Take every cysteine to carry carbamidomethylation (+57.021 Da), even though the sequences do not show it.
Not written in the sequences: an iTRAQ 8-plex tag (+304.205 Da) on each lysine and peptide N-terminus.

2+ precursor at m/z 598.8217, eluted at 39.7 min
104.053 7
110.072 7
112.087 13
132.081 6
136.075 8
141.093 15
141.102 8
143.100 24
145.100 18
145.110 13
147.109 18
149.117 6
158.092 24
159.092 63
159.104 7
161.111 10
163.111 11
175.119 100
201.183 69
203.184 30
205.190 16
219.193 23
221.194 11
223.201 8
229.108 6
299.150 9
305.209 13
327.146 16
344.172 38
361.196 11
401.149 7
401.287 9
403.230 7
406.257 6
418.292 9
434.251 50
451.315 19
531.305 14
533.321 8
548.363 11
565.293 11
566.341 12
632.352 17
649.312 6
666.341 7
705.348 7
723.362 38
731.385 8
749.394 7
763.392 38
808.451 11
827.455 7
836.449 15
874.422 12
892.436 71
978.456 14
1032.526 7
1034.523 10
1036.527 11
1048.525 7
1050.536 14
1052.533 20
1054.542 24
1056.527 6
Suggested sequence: EMTGIWR
Match confidence: good, 90%
Other candidates: EMTGLWR (speculative, 10%)
Mass alone cannot separate the I and L versions.
Calculated monoisotopic mass: 1195.6326 Da; Explained intensity: 43%; Backbone bonds with an ion: 6 of 6; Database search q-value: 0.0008; Neutral mass: 1195.629 Da; Order not shown by the fragments: none
Fragment annotation for the first candidate: 104.053 is Imm-M, 112.087 is Imm-R-17, 158.092 is y1-17, 159.092 is Imm-W, 175.119 is y1, 305.209 is cleaved tag, 344.172 is y2-17, 361.196 is y2, 406.257 is a1, 434.251 is b1, 531.305 is y4, 565.293 is b2, 632.352 is y5, 666.341 is b3, 705.348 is b4-18, 723.362 is b4, 763.392 is y6, 808.451 is a5, 836.449 is b5

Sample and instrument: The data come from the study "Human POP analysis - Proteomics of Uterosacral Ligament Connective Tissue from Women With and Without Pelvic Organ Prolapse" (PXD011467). Biological source: Homo sapiens. The enzyme used for digestion was trypsin. The data come from Q Exactive.